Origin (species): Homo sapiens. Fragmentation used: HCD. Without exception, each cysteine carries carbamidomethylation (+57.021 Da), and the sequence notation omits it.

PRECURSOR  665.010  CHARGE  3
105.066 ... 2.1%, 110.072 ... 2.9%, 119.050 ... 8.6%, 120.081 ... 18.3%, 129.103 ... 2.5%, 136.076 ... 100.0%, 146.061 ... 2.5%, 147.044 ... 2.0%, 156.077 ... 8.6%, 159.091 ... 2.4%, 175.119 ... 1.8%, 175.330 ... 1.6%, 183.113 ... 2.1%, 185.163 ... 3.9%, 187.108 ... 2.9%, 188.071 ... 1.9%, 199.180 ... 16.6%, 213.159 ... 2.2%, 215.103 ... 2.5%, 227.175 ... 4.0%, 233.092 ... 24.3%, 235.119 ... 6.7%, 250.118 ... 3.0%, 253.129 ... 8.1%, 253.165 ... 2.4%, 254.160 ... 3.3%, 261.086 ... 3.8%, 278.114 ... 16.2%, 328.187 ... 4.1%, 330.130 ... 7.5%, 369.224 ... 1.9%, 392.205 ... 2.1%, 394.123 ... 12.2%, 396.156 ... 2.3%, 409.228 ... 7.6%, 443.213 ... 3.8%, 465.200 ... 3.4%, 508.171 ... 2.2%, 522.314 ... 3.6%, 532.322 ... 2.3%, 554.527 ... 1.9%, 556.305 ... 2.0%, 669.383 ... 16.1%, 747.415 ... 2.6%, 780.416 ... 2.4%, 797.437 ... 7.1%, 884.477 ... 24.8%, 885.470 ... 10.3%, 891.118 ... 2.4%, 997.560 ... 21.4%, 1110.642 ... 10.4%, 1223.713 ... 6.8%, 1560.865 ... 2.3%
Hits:
- YNYDDVLLLSQFIRPH	near certain
Mods: none | Chemical formula: C93H137N23O26 | Theoretical neutral mass: 1992.0105 Da | Protein: Large ribosomal subunit protein mL66 (MRPS18A, Q9NVS2) | Residues: 81-96 | Organism: Homo sapiens | Neutral mass: 1992.008 Da
Peak assignments: 110.07: imm. H | 120.08: imm. F | 136.08: imm. Y | 156.08: y1 | 185.16: VL-CO internal | 187.11: DV-CO internal | 199.18: LL-CO internal | 213.16: VL internal | 215.10: DV internal | 227.18: LL internal | 235.12: y2-H2O | 250.12: a2 | 253.13: y2 | 254.16: RP internal | 261.09: b2-NH3 | 278.11: b2 | 328.19: DVL internal | 330.13: DDV internal | 392.21: y3-NH3 | 394.12: YDD internal | 409.23: y3 | 443.21: DDVL internal | 508.17: NYDD internal | 522.31: y4 | 669.38: y5 | 780.42: y6-NH3 | 797.44: y6 | 884.48: y7 | 997.56: y8 | 1110.64: y9